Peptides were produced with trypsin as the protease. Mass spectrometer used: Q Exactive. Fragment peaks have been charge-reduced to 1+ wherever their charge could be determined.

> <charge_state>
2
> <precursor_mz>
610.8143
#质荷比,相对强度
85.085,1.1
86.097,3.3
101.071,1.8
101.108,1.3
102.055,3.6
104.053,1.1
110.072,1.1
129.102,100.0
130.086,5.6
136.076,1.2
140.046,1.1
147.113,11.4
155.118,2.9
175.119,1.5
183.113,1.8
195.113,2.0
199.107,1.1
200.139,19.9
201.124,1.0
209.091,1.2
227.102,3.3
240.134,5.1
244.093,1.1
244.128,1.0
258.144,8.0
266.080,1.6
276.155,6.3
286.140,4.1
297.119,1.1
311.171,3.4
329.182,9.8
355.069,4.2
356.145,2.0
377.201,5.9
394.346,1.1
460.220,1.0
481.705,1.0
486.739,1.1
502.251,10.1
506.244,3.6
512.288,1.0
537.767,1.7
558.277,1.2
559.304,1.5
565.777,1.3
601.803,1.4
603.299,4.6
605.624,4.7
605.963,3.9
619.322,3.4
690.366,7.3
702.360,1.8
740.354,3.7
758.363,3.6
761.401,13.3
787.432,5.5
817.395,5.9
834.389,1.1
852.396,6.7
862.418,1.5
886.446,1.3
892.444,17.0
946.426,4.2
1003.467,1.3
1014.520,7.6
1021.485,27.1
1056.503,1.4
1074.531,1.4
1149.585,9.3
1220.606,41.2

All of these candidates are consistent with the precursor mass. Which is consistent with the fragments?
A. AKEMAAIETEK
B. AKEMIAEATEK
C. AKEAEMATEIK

Option A.

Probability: 99%
Peak annotations: 147.11 y1, 276.16 y2, 377.20 y3, 506.24 y4, 619.32 y5, 690.37 y6, 761.40 y7, 892.44 y8, 1021.49 y9, 1149.59 y10, 200.14 b2, 329.18 b3, 460.22 b4, 1074.53 b10, 537.77 b10^2, 129.10 y1-H2O, 130.09 y1-NH3, 258.14 y2-H2O, 1003.47 y9-H2O, 502.25 y9-H2O^2, 183.11 b2-NH3, 311.17 b3-H2O, 1056.50 b10-H2O, 601.80 prec-H2O^2, 86.10 L/I immonium, 101.11 K immonium, 102.06 E immonium, 104.05 M immonium